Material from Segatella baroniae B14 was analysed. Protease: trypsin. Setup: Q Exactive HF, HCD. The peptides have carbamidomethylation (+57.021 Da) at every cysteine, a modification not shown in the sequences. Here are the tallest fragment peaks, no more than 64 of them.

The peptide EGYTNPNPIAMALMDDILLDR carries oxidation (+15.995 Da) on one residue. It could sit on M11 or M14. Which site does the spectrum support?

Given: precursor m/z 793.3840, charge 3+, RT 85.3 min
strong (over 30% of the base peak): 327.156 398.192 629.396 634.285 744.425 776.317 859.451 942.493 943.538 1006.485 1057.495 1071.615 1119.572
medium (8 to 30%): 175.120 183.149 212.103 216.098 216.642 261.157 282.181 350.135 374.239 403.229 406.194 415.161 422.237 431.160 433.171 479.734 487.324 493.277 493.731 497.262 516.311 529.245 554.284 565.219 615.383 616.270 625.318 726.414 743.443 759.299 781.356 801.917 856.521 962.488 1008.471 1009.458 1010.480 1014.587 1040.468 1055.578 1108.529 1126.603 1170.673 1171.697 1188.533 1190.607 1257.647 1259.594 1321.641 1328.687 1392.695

The assignment to M14 agrees with y9 at 1119.572, y10 at 1190.607 and b12 at 1259.594, while the assignment to M11 does not. The answer is M14, corresponding to EGYTNPNPIAMALM(ox)DDILLDR.

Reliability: confident, 99%
Peak assignments:
175.120 → y1
403.229 → y3
516.311 → y4
629.396 → y5
744.425 → y6
859.451 → y7
1006.485 → y8
1119.572 → y9
1190.607 → y10
1321.641 → y11
1392.695 → y12
801.917 → y14^2
350.135 → b3
565.219 → b5
776.317 → b7
1057.495 → b10
1188.533 → b11
1259.594 → b12
726.414 → y6-H2O
942.493 → y8-CH4SO
1055.578 → y9-CH4SO
1126.603 → y10-CH4SO
1257.647 → y11-CH4SO
1328.687 → y12-CH4SO
433.171 → b4-H2O
759.299 → b7-NH3
1040.468 → b10-NH3
282.181 → int. PIA
422.237 → int. PNPI
493.277 → int. PNPIA
Looks chimeric with: NTTGSGYNASAMLVDLFPMSDGK (3+), giving b2 216.098, y4 406.194, y6 634.285, y7 781.356, y9 1009.458, y10 1108.529